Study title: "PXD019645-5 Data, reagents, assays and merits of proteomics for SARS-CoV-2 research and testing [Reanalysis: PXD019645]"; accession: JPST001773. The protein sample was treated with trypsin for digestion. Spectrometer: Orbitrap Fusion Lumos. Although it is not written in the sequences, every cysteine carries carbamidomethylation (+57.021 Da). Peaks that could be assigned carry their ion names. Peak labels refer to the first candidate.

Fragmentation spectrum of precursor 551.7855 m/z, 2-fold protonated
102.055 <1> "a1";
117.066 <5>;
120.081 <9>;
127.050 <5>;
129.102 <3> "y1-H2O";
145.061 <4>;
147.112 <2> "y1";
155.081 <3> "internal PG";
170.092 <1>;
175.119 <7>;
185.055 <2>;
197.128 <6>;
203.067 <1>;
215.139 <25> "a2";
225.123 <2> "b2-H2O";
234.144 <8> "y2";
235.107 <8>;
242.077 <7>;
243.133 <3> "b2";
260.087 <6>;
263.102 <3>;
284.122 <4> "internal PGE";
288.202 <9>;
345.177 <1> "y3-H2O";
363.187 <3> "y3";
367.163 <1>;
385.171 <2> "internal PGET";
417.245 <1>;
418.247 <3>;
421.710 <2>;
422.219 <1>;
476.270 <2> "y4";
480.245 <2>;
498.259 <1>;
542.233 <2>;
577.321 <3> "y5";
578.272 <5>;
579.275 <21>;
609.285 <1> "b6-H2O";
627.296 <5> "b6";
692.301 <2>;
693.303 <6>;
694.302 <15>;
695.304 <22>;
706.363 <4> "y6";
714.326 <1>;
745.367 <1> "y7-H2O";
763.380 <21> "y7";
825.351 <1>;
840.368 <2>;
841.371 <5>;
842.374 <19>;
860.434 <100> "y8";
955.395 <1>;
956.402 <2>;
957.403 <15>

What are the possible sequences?
ELPGETLESK
Conf.: near certain

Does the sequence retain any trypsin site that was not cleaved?
It has none.

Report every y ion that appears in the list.
y1, y2, y3, y4, y5, y6, y7 and y8.

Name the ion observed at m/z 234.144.
m/z 234.144 corresponds to y2, i.e. the last 2 residues (SK), charge 1+.

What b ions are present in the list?
b2 and b6.